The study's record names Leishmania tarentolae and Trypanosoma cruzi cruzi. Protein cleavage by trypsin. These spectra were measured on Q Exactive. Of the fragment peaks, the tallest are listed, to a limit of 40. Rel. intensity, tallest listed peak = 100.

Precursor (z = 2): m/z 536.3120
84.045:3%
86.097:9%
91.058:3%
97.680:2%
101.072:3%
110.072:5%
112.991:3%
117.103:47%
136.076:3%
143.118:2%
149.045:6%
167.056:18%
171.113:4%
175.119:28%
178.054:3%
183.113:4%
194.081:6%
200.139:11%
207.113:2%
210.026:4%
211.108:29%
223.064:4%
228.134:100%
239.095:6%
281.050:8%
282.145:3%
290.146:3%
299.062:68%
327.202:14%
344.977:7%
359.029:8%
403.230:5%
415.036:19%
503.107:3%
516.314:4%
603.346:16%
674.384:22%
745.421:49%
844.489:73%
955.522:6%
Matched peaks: b_2 = 228.134 | y_8 = 844.489 | y_7 = 745.421 | b_2-NH3 = 211.108 | y_1 = 175.119 | y_6 = 674.384 | y_5 = 603.346 | b_3 = 327.202 | a_2 = 200.139 | Imm-L/I = 86.097 | y_9-NH3 = 955.522 | y_3 = 403.230 | y_4 = 516.314 | VA internal = 171.113 | y_2 = 290.146 | Imm-Q = 101.072 | Imm-Q-NH3 = 84.045 | VA-CO internal = 143.118
Candidates: {"VQVAASLLDR": "99%"}
Chemical formula: C46H82N14O15
Monoisotopic mass: 1070.6084 Da
Error: +1.0 ppm
Explained intensity: 62%
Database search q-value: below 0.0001
Protein match: Mitochondrial RNA binding complex 1 subunit (LtaPh_3327400, A0A640KWS6)
Order not fixed by the main ion series: V1-Q2